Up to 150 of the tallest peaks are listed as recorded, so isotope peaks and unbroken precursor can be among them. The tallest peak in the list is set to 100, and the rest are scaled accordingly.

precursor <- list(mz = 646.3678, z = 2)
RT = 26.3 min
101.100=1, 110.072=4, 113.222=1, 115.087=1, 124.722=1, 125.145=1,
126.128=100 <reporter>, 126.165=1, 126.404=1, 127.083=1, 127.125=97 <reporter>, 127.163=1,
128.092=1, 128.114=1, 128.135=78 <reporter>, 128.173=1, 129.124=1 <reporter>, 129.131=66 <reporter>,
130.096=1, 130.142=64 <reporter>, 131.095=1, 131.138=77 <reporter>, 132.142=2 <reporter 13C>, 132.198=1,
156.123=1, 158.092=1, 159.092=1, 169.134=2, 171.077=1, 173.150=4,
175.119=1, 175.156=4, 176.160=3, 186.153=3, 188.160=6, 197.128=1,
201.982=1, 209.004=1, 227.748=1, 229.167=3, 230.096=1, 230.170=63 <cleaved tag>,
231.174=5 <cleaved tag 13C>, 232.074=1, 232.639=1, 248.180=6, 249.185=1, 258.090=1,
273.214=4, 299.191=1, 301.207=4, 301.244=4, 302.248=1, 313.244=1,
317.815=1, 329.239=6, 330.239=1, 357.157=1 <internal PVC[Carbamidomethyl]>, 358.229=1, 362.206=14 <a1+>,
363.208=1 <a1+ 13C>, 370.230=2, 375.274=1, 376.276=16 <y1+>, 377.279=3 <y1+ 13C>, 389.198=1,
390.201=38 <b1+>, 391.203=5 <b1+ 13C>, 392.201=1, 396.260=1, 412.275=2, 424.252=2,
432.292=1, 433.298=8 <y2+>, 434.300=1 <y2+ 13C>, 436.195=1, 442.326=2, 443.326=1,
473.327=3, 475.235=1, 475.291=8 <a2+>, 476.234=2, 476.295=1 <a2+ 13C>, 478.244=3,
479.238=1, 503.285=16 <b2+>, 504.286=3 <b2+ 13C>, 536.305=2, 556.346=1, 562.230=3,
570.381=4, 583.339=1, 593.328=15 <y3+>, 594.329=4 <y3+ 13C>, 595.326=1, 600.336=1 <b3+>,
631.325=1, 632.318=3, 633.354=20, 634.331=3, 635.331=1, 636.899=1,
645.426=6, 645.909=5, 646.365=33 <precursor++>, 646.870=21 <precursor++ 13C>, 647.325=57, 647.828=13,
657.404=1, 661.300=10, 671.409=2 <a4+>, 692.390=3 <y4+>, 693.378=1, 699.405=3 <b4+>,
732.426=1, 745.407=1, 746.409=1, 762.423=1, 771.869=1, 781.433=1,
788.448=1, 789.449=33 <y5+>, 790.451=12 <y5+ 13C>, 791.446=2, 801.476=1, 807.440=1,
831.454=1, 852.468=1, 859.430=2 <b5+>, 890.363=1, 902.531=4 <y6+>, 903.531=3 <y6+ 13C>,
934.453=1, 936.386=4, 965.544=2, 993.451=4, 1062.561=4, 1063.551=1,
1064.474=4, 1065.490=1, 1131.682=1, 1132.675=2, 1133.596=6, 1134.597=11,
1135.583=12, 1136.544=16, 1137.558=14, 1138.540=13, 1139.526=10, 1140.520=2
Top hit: [TMT6plex]-C[Carbamidomethyl]LPVC[Carbamidomethyl]GK[TMT6plex] [firm, 99%]
PTMs: a TMT 6/10/11-plex tag on the N-terminus, carbamidomethylation on C1, carbamidomethylation on C5 and a TMT 6/10/11-plex tag on K7 | Theoretical neutral mass: 1290.7194 Da | Precursor error: +1.3 ppm | Bond coverage: 6 of 6 | Species: Homo sapiens | Measured neutral mass: 1290.721 Da | Residues the ladder does not order: none

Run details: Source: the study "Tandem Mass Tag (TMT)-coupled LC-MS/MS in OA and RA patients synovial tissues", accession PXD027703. This one is from Homo sapiens. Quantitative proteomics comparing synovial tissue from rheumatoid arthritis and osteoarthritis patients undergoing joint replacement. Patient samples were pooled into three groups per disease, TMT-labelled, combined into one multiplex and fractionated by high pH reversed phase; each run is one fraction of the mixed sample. Synovial tissue lysed in SDT buffer (SDS, Tris, DTT), trypsin digestion, TMT labelling, high pH reversed-phase fractionation into fractions, LC-MS/MS on Q Exactive. Experimental condition: run type: fraction series; material: synovial tissue; mixed groups: rheumatoid arthritis pools and osteoarthritis pools; extract: high pH reversed-phase peptide fraction. Digested with trypsin. MS/MS on Q Exactive, fragmentation by HCD.